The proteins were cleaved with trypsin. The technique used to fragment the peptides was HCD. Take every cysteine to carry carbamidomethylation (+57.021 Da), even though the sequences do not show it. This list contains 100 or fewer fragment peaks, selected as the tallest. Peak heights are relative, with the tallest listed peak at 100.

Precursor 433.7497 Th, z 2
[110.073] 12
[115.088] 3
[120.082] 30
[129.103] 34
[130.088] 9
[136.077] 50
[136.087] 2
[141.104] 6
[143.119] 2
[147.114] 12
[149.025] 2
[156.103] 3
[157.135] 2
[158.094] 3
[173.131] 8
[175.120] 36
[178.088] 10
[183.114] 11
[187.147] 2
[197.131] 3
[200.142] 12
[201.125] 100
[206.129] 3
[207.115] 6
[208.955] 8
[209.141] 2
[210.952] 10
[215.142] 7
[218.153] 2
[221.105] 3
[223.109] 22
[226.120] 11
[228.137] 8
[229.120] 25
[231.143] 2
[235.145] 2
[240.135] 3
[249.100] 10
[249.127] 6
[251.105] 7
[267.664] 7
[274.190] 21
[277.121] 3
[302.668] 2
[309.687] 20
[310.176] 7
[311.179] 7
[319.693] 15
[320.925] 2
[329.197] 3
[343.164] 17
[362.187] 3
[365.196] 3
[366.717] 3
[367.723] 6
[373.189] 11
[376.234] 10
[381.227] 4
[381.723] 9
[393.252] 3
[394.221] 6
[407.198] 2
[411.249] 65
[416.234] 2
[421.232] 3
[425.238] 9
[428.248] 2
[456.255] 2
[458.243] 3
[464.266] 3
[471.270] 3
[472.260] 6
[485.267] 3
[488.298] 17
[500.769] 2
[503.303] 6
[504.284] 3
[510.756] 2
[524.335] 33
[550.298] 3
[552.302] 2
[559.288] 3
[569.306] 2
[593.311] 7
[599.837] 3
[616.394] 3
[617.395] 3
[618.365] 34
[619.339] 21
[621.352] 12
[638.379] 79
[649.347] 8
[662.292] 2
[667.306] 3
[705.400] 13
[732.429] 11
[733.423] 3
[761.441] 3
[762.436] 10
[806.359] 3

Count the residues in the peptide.
Length: 7 residues.

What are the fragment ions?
[(175.120, "y1 +R"), (274.190, "y2 +V"), (411.249, "y3 +H"), (524.335, "y4 +I"), (638.379, "y5 +N"), (319.693, "y5++"), (376.234, "y6++ +L"), (229.120, "b2 +DL"), (343.164, "b3 +N"), (593.311, "b5 +IH"), (158.094, "y1-NH3"), (394.221, "y3-NH3"), (621.352, "y5-NH3"), (311.179, "y5-NH3++"), (367.723, "y6-NH3++"), (201.125, "a2"), (425.238, "prec-NH3++"), (200.142, "internal LN-CO"), (228.137, "internal LN"), (365.196, "internal NIH"), (464.266, "internal NIHV"), (110.073, "H immonium")]

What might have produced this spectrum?
DLNIHVR
Assignment confidence: 99%

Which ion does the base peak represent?
m/z 201.125 is due to a2, that is, the first 2 residues (DL), charge 1+, minus CO.

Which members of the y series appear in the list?
y1, y2, y3, y4, y5 and y6.

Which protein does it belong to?
Coiled-coil domain-containing protein 14 (CCDC14, Q49A88), residues 404 to 410.